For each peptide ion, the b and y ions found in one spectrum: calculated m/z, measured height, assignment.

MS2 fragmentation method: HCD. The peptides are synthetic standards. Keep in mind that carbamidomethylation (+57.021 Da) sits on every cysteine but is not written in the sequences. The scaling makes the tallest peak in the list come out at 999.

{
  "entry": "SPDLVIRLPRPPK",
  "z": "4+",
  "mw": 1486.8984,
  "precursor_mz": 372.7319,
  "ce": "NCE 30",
  "peaks": [[147.113, 173, "y1"], [171.113, 13, "y3++"], [185.092, 145, "b2"], [244.166, 63, "y2"], [300.119, 17, "b3"], [341.218, 95, "y3"], [354.232, 88, "y6++"], [396.936, 104, "y10+++"], [432.282, 40, "y7++"], [435.278, 140, "y11+++"], [467.629, 119, "y12+++"], [488.824, 398, "y8++"], [538.359, 999, "y9++"], [594.372, 109, "y5"], [594.901, 384, "y10++"], [622.877, 12, "b11++"], [652.414, 634, "y11++"], [707.456, 39, "y6"]]
}

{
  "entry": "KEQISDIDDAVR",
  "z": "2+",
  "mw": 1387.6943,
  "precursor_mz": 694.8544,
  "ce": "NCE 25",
  "peaks": [[175.119, 169, "y1"], [258.145, 130, "b2"], [345.224, 423, "y3"], [386.203, 185, "b3"], [460.251, 315, "y4"], [499.287, 311, "b4"], [566.286, 48, "y10++"], [575.278, 173, "y5"], [586.320, 89, "b5"], [630.807, 69, "y11++"], [688.362, 460, "y6"], [701.346, 271, "b6"], [803.389, 262, "y7"], [814.430, 64, "b7"], [890.421, 999, "y8"], [929.457, 186, "b8"], [1003.505, 402, "y9"], [1044.484, 206, "b9"], [1115.521, 76, "b10"], [1131.564, 473, "y10"], [1214.590, 70, "b11"], [1260.607, 366, "y11"]]
}

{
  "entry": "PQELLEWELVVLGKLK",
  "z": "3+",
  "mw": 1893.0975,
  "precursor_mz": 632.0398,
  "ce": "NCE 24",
  "peaks": [[147.113, 74, "y1"], [226.119, 351, "b2"], [260.197, 51, "y2"], [355.161, 92, "b3"], [378.771, 87, "y7++"], [435.313, 215, "y8++"], [445.313, 637, "y4"], [468.245, 85, "b4"], [499.834, 78, "y9++"], [558.397, 524, "y5"], [581.329, 109, "b5"], [592.874, 76, "y10++"], [657.466, 999, "y6"], [710.372, 469, "b6"], [713.937, 112, "y12++"], [756.534, 663, "y7"], [770.479, 107, "y13++"], [835.000, 837, "y14++"], [869.618, 342, "y8"], [896.451, 326, "b7"], [899.030, 389, "y15++"], [998.661, 97, "y9"], [1025.494, 667, "b8"], [1138.578, 286, "b9"], [1237.646, 99, "b10"]]
}

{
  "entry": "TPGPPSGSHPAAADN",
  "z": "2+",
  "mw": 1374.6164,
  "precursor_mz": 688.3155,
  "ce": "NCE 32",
  "peaks": [[133.061, 223, "y1"], [199.108, 420, "b2"], [248.088, 306, "y2"], [256.129, 217, "b3"], [319.125, 101, "y3"], [353.182, 120, "b4"], [390.162, 141, "y4"], [409.693, 252, "b9++"], [450.235, 13, "b5"], [458.220, 101, "b10++"], [461.199, 40, "y5"], [463.702, 15, "y10++"], [493.738, 579, "b11++"], [512.228, 89, "y11++"], [529.257, 639, "b12++"], [537.267, 31, "b6"], [558.252, 999, "y6"], [560.755, 743, "y12++"], [564.775, 231, "b13++"], [589.265, 178, "y13++"], [594.288, 12, "b7"], [622.289, 419, "b14++"], [637.792, 418, "y14++"], [681.320, 63, "b8"], [695.311, 63, "y7"], [782.343, 73, "y8"], [818.379, 634, "b9"], [839.364, 129, "y9"], [915.432, 19, "b10"], [926.396, 168, "y10"], [986.469, 80, "b11"], [1023.449, 907, "y11"], [1057.506, 47, "b12"], [1120.502, 236, "y12"], [1128.543, 37, "b13"], [1177.523, 533, "y13"], [1243.570, 17, "b14"]]
}

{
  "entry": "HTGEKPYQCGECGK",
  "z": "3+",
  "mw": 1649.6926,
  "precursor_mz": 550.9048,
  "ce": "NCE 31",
  "peaks": [[147.113, 26, "y1"], [204.134, 38, "y2"], [239.114, 93, "b2"], [364.165, 44, "y3"], [407.198, 37, "b7++"], [425.178, 28, "b4"], [550.229, 71, "y5"], [551.243, 999, "b9++"], [613.768, 31, "y10++"], [706.800, 132, "y12++"], [710.260, 62, "y6"], [757.324, 238, "y13++"], [838.318, 42, "y7"], [1098.434, 97, "y9"]]
}

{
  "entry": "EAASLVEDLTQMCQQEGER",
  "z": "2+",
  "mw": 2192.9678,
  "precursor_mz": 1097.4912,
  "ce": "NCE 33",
  "peaks": [[175.119, 309, "y1"], [201.087, 142, "b2"], [272.124, 130, "b3"], [304.162, 41, "y2"], [359.156, 173, "b4"], [361.183, 482, "y3"], [472.240, 301, "b5"], [490.226, 267, "y4"], [571.309, 186, "b6"], [618.284, 229, "y5"], [700.351, 29, "b7"], [746.343, 223, "y6"], [815.378, 142, "b8"], [906.373, 745, "y7"], [928.462, 35, "b9"], [1037.414, 794, "y8"], [1165.472, 589, "y9"], [1266.520, 999, "y10"], [1379.604, 324, "y11"], [1494.631, 408, "y12"], [1623.674, 331, "y13"], [1722.742, 155, "y14"]]
}

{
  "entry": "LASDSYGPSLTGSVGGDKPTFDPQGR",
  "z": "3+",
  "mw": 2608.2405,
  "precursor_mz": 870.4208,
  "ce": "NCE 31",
  "peaks": [[175.119, 22, "y1"], [185.128, 194, "b2"], [232.140, 23, "y2"], [272.160, 53, "b3"], [360.199, 9, "y3"], [387.187, 53, "b4"], [457.252, 999, "y4"], [459.227, 20, "y8++"], [474.219, 43, "b5"], [523.275, 23, "y9++"], [572.279, 41, "y5"], [609.299, 30, "y11++"], [637.283, 19, "b6"], [637.810, 39, "y12++"], [687.344, 26, "y13++"], [694.304, 17, "b7"], [719.347, 23, "y6"], [730.860, 31, "y14++"], [759.371, 99, "y15++"], [791.357, 7, "b8"], [809.895, 140, "y16++"], [820.395, 32, "y7"], [866.437, 62, "y17++"], [878.389, 7, "b9"], [909.953, 51, "y18++"], [917.448, 253, "y8"], [958.479, 334, "y19++"], [986.990, 470, "y20++"], [1045.542, 79, "y9"], [1068.521, 122, "y21++"], [1112.037, 81, "y22++"], [1160.569, 18, "y10"], [1169.551, 36, "y23++"], [1213.067, 71, "y24++"], [1217.591, 27, "y11"], [1248.585, 27, "y25++"], [1274.612, 120, "y12"], [1373.681, 29, "y13"], [1460.713, 50, "y14"], [1517.734, 93, "y15"], [1618.782, 43, "y16"]]
}